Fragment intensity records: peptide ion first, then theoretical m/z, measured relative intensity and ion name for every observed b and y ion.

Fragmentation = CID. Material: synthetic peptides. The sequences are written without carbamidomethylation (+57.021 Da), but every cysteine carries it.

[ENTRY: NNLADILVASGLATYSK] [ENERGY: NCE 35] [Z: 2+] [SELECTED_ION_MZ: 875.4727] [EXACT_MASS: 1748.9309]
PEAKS
342.177 0.10 b3
397.208 0.13 y3
413.214 0.04 b4
413.719 0.04 y8++
498.256 0.46 y4
528.241 0.06 b5
555.314 0.01 y11++
569.293 0.32 y5
641.325 0.16 b6
669.369 0.02 y13++
682.377 0.21 y6
704.888 0.01 y14++
739.398 1.00 y7
754.409 0.24 b7
761.430 0.03 y15++
818.451 0.05 y16++
826.430 0.98 y8
853.478 0.44 b8
897.468 0.96 y9
924.515 0.43 b9
996.536 0.73 y10
1011.547 0.50 b10
1068.568 0.05 b11
1109.620 0.61 y11
1181.652 0.27 b12
1222.704 0.13 y12
1252.690 0.43 b13
1337.731 0.20 y13
1353.737 0.20 b14
1408.768 0.21 y14
1516.801 0.05 b15
1521.852 0.04 y15
1603.833 0.08 b16

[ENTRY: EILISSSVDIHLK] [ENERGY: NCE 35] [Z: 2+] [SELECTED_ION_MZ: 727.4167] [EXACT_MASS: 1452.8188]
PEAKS
243.134 0.09 b2
260.197 0.03 y2
356.218 0.17 b3
397.256 0.09 y3
406.237 0.01 y7++
449.753 0.01 y8++
469.302 0.09 b4
493.269 0.03 y9++
510.340 0.18 y4
549.811 0.07 y10++
556.334 0.04 b5
606.353 0.33 y11++
625.367 0.27 y5
643.366 0.02 b6
654.364 0.01 b12++
730.398 0.01 b7
811.467 0.25 y7
829.467 0.06 b8
898.499 0.32 y8
944.494 0.07 b9
985.531 1.00 y9
1057.578 0.03 b10
1098.615 0.31 y10
1194.636 0.07 b11
1211.699 0.12 y11
1307.721 0.07 b12
1324.783 0.01 y12

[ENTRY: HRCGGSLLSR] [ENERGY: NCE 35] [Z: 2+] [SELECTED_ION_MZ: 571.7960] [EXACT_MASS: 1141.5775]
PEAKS
175.119 0.03 y1
262.151 0.01 y2
284.624 0.03 b5++
288.179 0.02 y5++
294.167 0.02 b2
328.140 0.01 b6++
345.201 0.01 y7++
375.235 0.26 y3
384.682 0.01 b7++
425.216 0.07 y8++
441.224 0.03 b8++
454.198 0.01 b3
488.319 0.17 y4
503.267 0.01 y9++
511.219 0.02 b4
575.351 0.01 y5
632.373 0.02 y6
655.273 1.00 b6
689.394 0.01 y7
768.357 0.44 b7
849.425 0.01 y8
881.441 0.02 b8
968.473 0.03 b9

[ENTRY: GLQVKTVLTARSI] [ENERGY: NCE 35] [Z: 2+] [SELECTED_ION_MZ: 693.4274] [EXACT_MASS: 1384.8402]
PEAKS
219.134 0.01 y2
299.171 0.25 b3
314.195 0.01 b6++
375.235 0.05 y3
380.240 0.01 y7++
398.240 0.13 b4
420.271 0.01 b8++
446.272 0.10 y4
494.811 0.06 y9++
506.314 0.01 b10++
526.335 0.03 b5
544.345 0.05 y10++
547.320 0.25 y5
584.364 0.32 b11++
608.375 0.08 y11++
627.382 0.18 b6
627.880 0.18 b12++
660.404 0.37 y6
664.917 0.03 y12++
726.451 0.07 b7
759.472 0.30 y7
839.535 0.09 b8
860.520 1.00 y8
940.583 0.04 b9
988.615 0.48 y9
1011.620 0.03 b10
1087.683 0.18 y10
1167.721 0.01 b11
1215.742 0.01 y11
1254.753 0.01 b12
1328.826 0.01 y12

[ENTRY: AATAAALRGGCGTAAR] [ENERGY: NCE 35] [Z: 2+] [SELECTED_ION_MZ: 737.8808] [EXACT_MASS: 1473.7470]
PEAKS
244.129 0.06 b3
246.156 0.02 y2
315.166 0.07 b4
317.193 0.06 y3
363.716 0.01 b8++
375.172 0.01 y8++
386.203 0.09 b5
392.227 0.01 b9++
418.241 0.04 y4
453.222 0.04 y9++
457.241 0.11 b6
475.262 0.11 y5
500.753 0.01 b11++
509.764 0.05 y10++
529.264 0.01 b12++
545.283 0.07 y11++
570.325 0.09 b7
579.788 0.01 b13++
580.801 0.07 y12++
615.306 0.07 b14++
616.320 0.12 y13++
635.293 0.08 y6
650.825 0.05 b15++
666.844 0.08 y14++
692.314 0.63 y7
702.362 0.10 y15++
726.426 0.35 b8
749.336 1.00 y8
783.447 0.04 b9
840.469 0.08 b10
905.437 0.02 y9
1000.499 0.12 b11
1018.521 0.01 y10
1057.521 0.10 b12
1089.558 0.01 y11
1158.568 0.13 b13
1160.595 0.01 y12
1229.606 0.13 b14
1231.632 0.01 y13
1300.643 0.39 b15

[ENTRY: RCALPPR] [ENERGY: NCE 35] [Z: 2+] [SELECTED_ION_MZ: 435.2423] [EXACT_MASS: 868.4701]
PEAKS
175.119 0.21 y1
251.134 0.03 b4++
272.172 0.14 y2
277.176 0.03 y5++
317.139 0.10 b2
348.187 0.05 b6++
357.192 0.37 y6++
369.224 0.23 y3
388.176 0.20 b3
482.309 0.08 y4
501.260 1.00 b4
553.346 0.30 y5
598.313 0.09 b5
695.366 0.17 b6
713.376 0.50 y6

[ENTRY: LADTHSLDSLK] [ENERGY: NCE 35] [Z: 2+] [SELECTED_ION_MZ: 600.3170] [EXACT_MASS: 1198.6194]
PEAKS
185.128 0.02 b2
260.197 0.02 y2
288.174 0.01 y5++
300.155 0.03 b3
313.151 0.01 b6++
347.229 0.14 y3
369.693 0.02 b7++
400.219 0.06 y7++
401.203 0.04 b4
427.206 0.01 b8++
450.743 0.17 y8++
462.256 0.10 y4
470.722 0.02 b9++
508.256 0.32 y9++
527.264 0.03 b10++
538.262 0.08 b5
543.775 0.18 y10++
575.340 0.04 y5
625.294 0.02 b6
662.372 0.21 y6
738.378 0.03 b7
799.431 0.16 y7
853.405 0.18 b8
900.479 0.08 y8
940.437 0.03 b9
1015.505 0.10 y9
1053.521 1.00 b10
1086.543 0.02 y10